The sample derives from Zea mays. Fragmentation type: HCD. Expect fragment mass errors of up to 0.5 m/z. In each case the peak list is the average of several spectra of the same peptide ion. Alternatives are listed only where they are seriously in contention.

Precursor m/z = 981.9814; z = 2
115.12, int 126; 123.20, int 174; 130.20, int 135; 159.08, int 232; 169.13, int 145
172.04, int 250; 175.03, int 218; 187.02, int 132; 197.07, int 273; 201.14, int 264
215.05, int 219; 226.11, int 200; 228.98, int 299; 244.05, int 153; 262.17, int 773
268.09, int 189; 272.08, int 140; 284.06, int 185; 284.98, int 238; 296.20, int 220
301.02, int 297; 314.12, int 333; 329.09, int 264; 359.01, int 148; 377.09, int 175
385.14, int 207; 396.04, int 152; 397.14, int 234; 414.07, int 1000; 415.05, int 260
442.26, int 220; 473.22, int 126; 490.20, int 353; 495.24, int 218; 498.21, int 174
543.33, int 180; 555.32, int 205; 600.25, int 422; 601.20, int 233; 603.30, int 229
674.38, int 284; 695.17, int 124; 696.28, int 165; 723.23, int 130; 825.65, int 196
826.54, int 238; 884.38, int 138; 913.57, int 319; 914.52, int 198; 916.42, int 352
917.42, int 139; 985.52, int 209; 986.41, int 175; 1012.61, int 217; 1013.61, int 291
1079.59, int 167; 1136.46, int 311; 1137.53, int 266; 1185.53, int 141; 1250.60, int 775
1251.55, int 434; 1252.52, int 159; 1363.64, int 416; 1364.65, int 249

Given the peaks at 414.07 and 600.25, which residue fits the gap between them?
The step is 186.18; tryptophan (W) has residue mass 186.08 and matches it.

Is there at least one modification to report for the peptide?
Yes, this peptide has acetylation on the N-terminus.

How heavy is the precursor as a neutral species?
1961.948 Da, from (m/z − 1.00728) × 2.

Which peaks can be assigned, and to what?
{"414.07": "b4", "1250.60": "y11", "262.17": "y2", "1251.55": "y11 isotope", "600.25": "b5", "1363.64": "y12", "490.20": "y4", "916.42": "y8", "1136.46": "y10", "674.38": "y6", "1137.53": "y10 isotope", "415.05": "b4 isotope", "1364.65": "y12 isotope", "284.98": "b3", "397.14": "b4-NH3", "159.08": "imm. W", "603.30": "y5", "175.03": "y1", "268.09": "b3-NH3", "377.09": "y3", "1079.59": "y9", "696.28": "b6-NH3", "244.05": "y2-H2O", "396.04": "b4-H2O", "917.42": "y8 isotope", "884.38": "b8", "473.22": "y4-NH3", "695.17": "b6-H2O"}

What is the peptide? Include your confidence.
(+42.01)-AGNEWINGYLEAILDSR
Chance of being right: 0.99

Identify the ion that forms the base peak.
The annotation at m/z 414.07 is b4, which stands for the first 4 residues (AGNE), charge 1+.

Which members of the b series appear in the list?
b3, b4, b5 and b8.

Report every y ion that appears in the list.
y1, y2, y3, y4, y5, y6, y8, y9, y10, y11 and y12.

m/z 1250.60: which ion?
m/z 1250.60 corresponds to y11, i.e. the last 11 residues (NGYLEAILDSR), charge 1+.